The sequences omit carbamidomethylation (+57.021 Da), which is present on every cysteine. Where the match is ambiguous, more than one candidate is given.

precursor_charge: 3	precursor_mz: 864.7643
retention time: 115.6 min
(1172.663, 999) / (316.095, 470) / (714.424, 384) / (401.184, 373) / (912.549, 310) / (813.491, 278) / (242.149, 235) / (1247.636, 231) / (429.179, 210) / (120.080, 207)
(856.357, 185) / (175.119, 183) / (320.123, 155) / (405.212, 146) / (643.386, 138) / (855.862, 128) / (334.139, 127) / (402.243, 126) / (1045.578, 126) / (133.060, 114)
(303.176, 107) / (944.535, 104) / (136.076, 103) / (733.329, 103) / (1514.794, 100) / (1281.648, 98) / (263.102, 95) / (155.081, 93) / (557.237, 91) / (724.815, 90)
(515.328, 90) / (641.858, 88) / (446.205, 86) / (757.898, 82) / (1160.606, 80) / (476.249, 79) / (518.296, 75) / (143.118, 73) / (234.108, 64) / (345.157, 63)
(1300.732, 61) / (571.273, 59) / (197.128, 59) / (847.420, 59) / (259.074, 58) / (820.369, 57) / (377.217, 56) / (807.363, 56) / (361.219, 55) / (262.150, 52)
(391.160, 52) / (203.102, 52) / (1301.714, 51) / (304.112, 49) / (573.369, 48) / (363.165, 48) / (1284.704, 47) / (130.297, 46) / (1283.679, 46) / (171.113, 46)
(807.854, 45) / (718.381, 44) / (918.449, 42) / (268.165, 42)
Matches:
  GAIYLAEEACPGISDTMVAQLVQR [0.99]
Chemical formula: C111H182N30O37S2; Calculated mass: 2591.2724 Da; Mass error: -0.5 ppm; Cleavages seen: 18 of 23; Taxon: Homo sapiens
Marked peaks: y1 175.119; y2 303.176; y3 402.243; y4 515.328; y5 643.386; y6 714.424; y7 813.491; y8 944.535; y9 1045.578; y10 1160.606; y11 1247.636; y14 1514.794; y14^2 757.898; b3 242.149; b4 405.212; b5 518.296; b7 718.381; b8 847.420; b9 918.449; a4 377.217; int(PGI) 268.165; int(SDT) 304.112; int(PGISDT) 571.273; immonium Y 136.076

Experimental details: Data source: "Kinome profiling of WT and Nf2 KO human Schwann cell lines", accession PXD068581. Sampled organism(s): Homo sapiens. Recorded for this sample: strain: hTERT ipn02.3 2lambda Schwann cell line; material: cultured Schwann cells; genotype: NF2 knockout; clone: NF2 knockout clone 3; medium: DMEM with 10% fetal bovine serum; extract: multiplexed kinase inhibitor bead (MIB) enrichment. Digestion was done with trypsin. MS instrument: Q Exactive HF | fragmentation: HCD.